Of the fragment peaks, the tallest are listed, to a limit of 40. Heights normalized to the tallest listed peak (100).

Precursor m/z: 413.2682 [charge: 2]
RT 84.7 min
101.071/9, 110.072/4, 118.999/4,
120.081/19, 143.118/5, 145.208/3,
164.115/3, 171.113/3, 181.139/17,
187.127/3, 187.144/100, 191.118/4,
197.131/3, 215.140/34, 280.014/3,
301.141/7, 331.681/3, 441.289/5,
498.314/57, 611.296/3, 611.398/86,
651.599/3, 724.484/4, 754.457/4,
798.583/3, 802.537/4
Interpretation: TLIGFLR(+6), secure
Chemical formula: C33[13C]6H66N10O9; Monoisotopic mass: 824.5216 Da; Error: +0.4 ppm; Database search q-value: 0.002; Protein: U6 snRNA-associated Sm-like protein LSm1 (LSM1, O15116); Residues: 27-33; Species: Homo sapiens; Observed mass: 824.522 Da; Residues the ladder does not order: F5-L6
Peaks accounted for: Imm-F at 120.081, internal IG-CO at 143.118, y1-NH3 at 164.115, internal IG at 171.113, y1 at 181.139, a2 at 187.144, b2-H2O at 197.131, b2 at 215.140, y3 at 441.289, y4 at 498.314, y5 at 611.398, y6 at 724.484

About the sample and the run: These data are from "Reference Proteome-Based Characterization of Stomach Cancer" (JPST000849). Organism: Homo sapiens. Experimental condition: strain: SNU-1; material: cells; health: stomach cancer; fraction: fraction 7. Proteolytic enzyme: trypsin. Recorded with HCD fragmentation (instrument: Q Exactive).